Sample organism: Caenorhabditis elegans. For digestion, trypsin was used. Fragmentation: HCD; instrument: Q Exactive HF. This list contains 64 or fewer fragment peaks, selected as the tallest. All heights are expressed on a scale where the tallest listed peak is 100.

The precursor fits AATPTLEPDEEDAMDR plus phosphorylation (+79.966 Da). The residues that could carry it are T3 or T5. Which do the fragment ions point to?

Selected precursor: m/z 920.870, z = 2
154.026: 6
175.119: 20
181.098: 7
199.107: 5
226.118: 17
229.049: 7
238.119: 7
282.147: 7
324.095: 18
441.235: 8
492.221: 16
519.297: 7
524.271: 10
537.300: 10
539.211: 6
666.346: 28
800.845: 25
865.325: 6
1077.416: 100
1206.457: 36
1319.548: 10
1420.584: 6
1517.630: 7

The ions b3 at 324.095, y12 at 1420.584 and y13 at 1517.630 fit T3 and not T5. T3 is the site: AAT(ph)PTLEPDEEDAMDR.

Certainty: 0.99
Assignments:
* 1077.416 = y9
* 1206.457 = y10
* 666.346 = b7-H3PO4
* 800.845 = y14-H3PO4^2+
* 175.119 = y1
* 324.095 = b3
* 226.118 = b3-H3PO4
* 492.221 = y4
* 1319.548 = y11
* 537.300 = b6-H3PO4
* 441.235 = internal-PTLE
* 1517.630 = y13
* 181.098 = internal-PT-H2O
* 1420.584 = y12
* 865.325 = y7
* 539.211 = y9^2+
* 199.107 = internal-PT